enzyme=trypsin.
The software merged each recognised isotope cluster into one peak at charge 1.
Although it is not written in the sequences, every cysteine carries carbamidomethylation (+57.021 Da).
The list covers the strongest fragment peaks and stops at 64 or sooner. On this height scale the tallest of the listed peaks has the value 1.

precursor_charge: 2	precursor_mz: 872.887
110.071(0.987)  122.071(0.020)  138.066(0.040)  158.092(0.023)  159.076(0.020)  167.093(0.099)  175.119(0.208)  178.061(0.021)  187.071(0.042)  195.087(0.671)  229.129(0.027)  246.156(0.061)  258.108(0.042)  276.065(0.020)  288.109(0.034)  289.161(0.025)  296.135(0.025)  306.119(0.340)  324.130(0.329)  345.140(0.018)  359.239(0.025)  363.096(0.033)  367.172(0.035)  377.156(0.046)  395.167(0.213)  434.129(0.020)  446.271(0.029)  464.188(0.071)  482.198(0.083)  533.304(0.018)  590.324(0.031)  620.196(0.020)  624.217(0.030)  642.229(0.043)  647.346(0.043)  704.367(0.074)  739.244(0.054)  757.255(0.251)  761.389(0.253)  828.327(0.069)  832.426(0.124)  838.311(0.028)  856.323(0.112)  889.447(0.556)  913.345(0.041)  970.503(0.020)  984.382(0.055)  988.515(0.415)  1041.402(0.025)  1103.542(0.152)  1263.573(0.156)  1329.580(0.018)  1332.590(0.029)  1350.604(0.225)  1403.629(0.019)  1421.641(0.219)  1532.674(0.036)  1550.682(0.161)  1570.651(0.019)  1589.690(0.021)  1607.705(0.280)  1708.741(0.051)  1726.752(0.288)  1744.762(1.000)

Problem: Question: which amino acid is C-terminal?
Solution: R, that is, arginine.

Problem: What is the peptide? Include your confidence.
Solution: HGEASCDVGAGGGGSSIAR
Reliability: confident, 99%
Alternatives: -

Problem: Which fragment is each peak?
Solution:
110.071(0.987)[imm H]  122.071(0.020)[none]  138.066(0.040)[none]  158.092(0.023)[y1-17]  159.076(0.020)[AS internal]  167.093(0.099)[a2]  175.119(0.208)[y1]  178.061(0.021)[none]  187.071(0.042)[GE internal]  195.087(0.671)[b2]  229.129(0.027)[y2-17]  246.156(0.061)[y2]  258.108(0.042)[GEA internal]  276.065(0.020)[CD internal]  288.109(0.034)[none]  289.161(0.025)[none]  296.135(0.025)[a3]  306.119(0.340)[b3-18]  324.130(0.329)[b3]  345.140(0.018)[GEAS internal]  359.239(0.025)[y3]  363.096(0.033)[SCD internal]  367.172(0.035)[a4]  377.156(0.046)[b4-18]  395.167(0.213)[b4]  434.129(0.020)[none]  446.271(0.029)[y4]  464.188(0.071)[b5-18]  482.198(0.083)[b5]  533.304(0.018)[y5]  590.324(0.031)[y6]  620.196(0.020)[none]  624.217(0.030)[b6-18]  642.229(0.043)[b6]  647.346(0.043)[y7]  704.367(0.074)[y8]  739.244(0.054)[b7-18]  757.255(0.251)[b7]  761.389(0.253)[y9]  828.327(0.069)[a8]  832.426(0.124)[y10]  838.311(0.028)[b8-18]  856.323(0.112)[b8]  889.447(0.556)[y11]  913.345(0.041)[b9]  970.503(0.020)[y12-18]  984.382(0.055)[b10]  988.515(0.415)[y12]  1041.402(0.025)[b11]  1103.542(0.152)[y13]  1263.573(0.156)[y14]  1329.580(0.018)[none]  1332.590(0.029)[y15-18]  1350.604(0.225)[y15]  1403.629(0.019)[y16-18]  1421.641(0.219)[y16]  1532.674(0.036)[y17-18]  1550.682(0.161)[y17]  1570.651(0.019)[b18]  1589.690(0.021)[y18-18]  1607.705(0.280)[y18]  1708.741(0.051)[none]  1726.752(0.288)[none]  1744.762(1.000)[prec]